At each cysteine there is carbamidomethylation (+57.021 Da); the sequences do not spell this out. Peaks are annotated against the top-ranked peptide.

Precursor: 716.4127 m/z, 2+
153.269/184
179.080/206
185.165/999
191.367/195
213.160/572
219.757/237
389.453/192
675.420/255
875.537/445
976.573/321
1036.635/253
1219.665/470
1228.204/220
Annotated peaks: 675.420 y6, 875.537 y8, 976.573 y9, 1219.665 y11, 213.160 b2, 185.165 a2
Peptide call: VIENTTVGTNKKK
Reliability: 90%
Modified residues: none
Theoretical neutral mass: 1430.8093 Da
Error: +1.1 ppm
Explained intensity: 67%
Cleavages seen: 4 of 12
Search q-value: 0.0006
Observed mass: 1430.811 Da
Order not fixed by the main ion series: V1-I2, E3-N4, T6-V7, G8-K13

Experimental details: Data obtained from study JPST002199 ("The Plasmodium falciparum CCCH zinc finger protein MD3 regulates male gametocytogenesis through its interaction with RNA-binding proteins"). Recorded for this sample: organism: Plasmodium falciparum. The protease here was trypsin. The fragmentation method was HCD.